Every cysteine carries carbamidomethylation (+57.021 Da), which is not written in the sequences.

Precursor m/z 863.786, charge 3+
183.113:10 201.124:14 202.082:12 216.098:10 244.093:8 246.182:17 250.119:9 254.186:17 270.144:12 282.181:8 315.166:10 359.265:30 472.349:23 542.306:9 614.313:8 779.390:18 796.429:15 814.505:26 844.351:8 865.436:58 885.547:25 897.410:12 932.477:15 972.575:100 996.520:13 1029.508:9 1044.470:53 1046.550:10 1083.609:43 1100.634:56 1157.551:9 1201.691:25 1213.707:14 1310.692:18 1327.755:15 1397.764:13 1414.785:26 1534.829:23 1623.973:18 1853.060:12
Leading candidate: DIFPVGSSSGLGGFALLTSDNKLHR isolated at M+1
Reliability: 35%
Precursor neutral mass: 2588.336 Da (M+1 peak)
Ion assignments:
183.113 10 ?
201.124 14 a2
202.082 12 ?
216.098 10 ?
244.093 8 ?
246.182 17 ?
250.119 9 ?
254.186 17 ?
270.144 12 ?
282.181 8 ?
315.166 10 ?
359.265 30 ?
472.349 23 ?
542.306 9 y9(2+)
614.313 8 ?
779.390 18 ?
796.429 15 ?
814.505 26 ?
844.351 8 ?
865.436 58 ?
885.547 25 ?
897.410 12 ?
932.477 15 ?
972.575 100 ?
996.520 13 ?
1029.508 9 ?
1044.470 53 ?
1046.550 10 ?
1083.609 43 y9
1100.634 56 ?
1157.551 9 ?
1201.691 25 ?
1213.707 14 ?
1310.692 18 ?
1327.755 15 ?
1397.764 13 y12-17
1414.785 26 y12
1534.829 23 ?
1623.973 18 ?
1853.060 12 ?

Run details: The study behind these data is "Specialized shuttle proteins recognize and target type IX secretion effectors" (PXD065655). The sample was prepared from Flavobacterium johnsoniae. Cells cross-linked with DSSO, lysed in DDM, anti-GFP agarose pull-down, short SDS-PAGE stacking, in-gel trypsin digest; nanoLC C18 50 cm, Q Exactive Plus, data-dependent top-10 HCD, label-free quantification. Experimental condition: strain: CJ1827 (streptomycin-resistant derivative of ATCC 17061); material: cell lysate; medium: Casitone Yeast Extract (CYE); extract: anti-GFP co-immunoprecipitation after DSSO cross-linking. Proteolysis was carried out with trypsin. Spectra were acquired on Q Exactive Plus. Multiply charged fragments may be listed at their singly charged m/z, since the data were charge-deconvoluted.